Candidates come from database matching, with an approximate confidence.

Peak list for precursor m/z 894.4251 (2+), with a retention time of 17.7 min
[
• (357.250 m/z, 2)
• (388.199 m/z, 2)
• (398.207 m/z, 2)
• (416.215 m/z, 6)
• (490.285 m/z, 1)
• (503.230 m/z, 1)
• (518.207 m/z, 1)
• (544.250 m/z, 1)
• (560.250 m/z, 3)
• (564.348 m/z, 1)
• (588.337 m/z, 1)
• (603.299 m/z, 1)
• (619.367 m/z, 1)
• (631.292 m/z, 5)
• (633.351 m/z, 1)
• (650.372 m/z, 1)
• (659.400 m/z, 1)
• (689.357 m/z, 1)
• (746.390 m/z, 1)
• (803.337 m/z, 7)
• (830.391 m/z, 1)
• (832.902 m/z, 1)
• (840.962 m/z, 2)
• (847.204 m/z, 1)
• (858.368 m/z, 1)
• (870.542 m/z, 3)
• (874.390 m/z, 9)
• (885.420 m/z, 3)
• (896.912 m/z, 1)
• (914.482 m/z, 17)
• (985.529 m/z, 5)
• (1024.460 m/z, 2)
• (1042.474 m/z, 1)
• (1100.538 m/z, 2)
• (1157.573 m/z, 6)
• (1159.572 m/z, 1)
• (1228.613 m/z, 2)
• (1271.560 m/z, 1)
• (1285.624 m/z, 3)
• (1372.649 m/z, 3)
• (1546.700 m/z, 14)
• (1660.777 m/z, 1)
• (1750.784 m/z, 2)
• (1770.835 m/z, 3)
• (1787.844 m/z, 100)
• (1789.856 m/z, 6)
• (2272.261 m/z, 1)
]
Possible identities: {"GAIC[Propionamide]SGAGDAPAGTAC[Carbamidomethyl]PLK": 0.90}
Mods: propionamide on C4 and carbamidomethylation on C16
Theoretical neutral mass: 1786.8342 Da
Precursor error: +0.8 ppm
Share of listed intensity explained: 78%
Cleavages seen: 13 of 18
Neutral mass: 1786.836 Da
Stretches of unproven order: G1-A2, P11-A12, T14-A15, P17-K19
Peak annotations: 357.25 (y3) | 398.21 (PAGTA internal) | 503.23 (b5) | 560.25 (b6) | 631.29 (b7) | 689.36 (y6) | 746.39 (y7) | 803.34 (b9) | 830.39 (y17++) | 885.42 (p-H2O++) | 914.48 (y9) | 985.53 (y10) | 1024.46 (b12-H2O) | 1042.47 (b12) | 1100.54 (y11) | 1157.57 (y12) | 1228.61 (y13) | 1271.56 (b15) | 1285.62 (y14) | 1372.65 (y15) | 1546.70 (y16) | 1787.84 (p)

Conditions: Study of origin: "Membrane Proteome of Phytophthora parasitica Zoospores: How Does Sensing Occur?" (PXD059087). The biological source of the sample is Phytophthora nicotianae. Recorded for this sample: material: zoospore flagella membrane fraction; time: zoospore stage; medium: V8 liquid medium, then 2% water agar for 7 days, zoospores released in water; extract: membrane-enriched (Mem-PER), SDS-PAGE gel band in-gel tryptic digest. The proteins were cleaved with trypsin. What were the spectra measured on? timsTOF Pro.